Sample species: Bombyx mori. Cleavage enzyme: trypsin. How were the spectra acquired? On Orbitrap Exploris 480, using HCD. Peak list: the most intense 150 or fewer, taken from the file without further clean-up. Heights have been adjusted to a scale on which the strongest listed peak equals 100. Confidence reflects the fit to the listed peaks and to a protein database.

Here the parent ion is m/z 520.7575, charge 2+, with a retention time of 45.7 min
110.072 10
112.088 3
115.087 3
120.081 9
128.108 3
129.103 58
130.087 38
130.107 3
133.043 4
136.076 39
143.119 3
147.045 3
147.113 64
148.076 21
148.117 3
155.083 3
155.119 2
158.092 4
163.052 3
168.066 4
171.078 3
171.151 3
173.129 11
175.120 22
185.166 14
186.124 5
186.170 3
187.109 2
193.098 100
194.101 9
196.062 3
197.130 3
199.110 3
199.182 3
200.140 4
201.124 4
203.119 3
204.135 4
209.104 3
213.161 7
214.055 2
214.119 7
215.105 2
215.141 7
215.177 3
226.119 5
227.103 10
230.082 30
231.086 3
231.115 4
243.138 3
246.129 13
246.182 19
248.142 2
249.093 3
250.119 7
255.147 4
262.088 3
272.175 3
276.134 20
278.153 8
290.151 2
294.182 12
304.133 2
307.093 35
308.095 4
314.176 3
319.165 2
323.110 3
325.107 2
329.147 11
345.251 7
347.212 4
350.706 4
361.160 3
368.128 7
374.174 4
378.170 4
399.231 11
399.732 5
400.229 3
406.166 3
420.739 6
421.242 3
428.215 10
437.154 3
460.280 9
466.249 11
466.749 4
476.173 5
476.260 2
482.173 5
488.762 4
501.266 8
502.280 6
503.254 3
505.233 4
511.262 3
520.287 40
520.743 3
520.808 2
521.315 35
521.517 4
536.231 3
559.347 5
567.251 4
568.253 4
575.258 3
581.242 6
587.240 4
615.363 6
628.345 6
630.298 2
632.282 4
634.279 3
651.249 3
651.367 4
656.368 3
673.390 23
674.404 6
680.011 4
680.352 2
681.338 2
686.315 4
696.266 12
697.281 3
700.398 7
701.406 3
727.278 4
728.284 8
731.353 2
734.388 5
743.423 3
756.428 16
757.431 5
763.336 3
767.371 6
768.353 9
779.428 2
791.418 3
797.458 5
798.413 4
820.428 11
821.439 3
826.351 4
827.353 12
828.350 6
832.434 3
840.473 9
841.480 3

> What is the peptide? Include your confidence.
[Carbamidomethyl]-YM[Oxidation]NVDVVK
Estimated probability: 90%

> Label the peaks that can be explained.
147.113 y1+
246.182 y2+
345.251 y3+
460.280 y4+
559.347 y5+
673.390 y6+
820.428 y7+
368.128 b2+
482.173 b3+
581.242 b4+
696.266 b5+
129.103 y1-H2O+
130.087 y1-NH3+
656.368 y6-NH3+
756.428 y7-CH4SO+
304.133 b2-CH4SO+
193.098 a1+
488.762 prec-CH4SO++
329.147 internal NVD
428.215 internal NVDV
136.076 imm Y
130.107 y1-H2O+ isotope
148.117 y1+ isotope
194.101 a1+ isotope
757.431 y7-CH4SO+ isotope

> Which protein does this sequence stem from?
Sex-specific storage-protein 1 (SP1, P09179), residues 76 to 83; the same sequence is also encoded elsewhere (other genes: 1).